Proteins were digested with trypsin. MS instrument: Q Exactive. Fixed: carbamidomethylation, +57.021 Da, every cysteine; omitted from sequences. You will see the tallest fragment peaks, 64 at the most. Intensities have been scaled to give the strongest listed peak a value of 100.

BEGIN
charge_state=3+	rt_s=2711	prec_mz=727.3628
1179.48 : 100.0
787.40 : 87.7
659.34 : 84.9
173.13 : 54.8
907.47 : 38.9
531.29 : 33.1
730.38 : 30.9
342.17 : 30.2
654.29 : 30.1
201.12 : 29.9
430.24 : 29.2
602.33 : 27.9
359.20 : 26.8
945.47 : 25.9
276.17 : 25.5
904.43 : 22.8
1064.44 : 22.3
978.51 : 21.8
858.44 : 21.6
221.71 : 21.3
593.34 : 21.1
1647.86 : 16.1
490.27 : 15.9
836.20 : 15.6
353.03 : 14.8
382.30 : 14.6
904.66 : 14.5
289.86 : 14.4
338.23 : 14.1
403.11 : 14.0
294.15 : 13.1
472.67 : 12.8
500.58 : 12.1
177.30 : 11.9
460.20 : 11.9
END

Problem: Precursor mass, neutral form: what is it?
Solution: 2179.067 Da = 3 × (m/z − 1.00728).

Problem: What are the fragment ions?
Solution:
ion	m/z
y9	787.40
y7	659.34
a2	173.13
b8	907.47
y5	531.29
y8	730.38
y3-17	342.17
b2	201.12
y4	430.24
y6	602.33
y3	359.20
y11	945.47
b9	978.51
y10	858.44
b6	593.34
internal-VGH	294.15

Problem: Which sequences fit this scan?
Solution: TVVGHVWQAQESAGAGATAPSR, 99%

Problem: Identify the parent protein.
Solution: Response regulatory domain-containing protein (NITMOv2_4039, A0A0K2GHJ5), residues 116 to 137.

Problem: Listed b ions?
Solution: b2, b6, b8 and b9.

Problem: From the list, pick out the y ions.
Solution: y3, y4, y5, y6, y7, y8, y9, y10 and y11.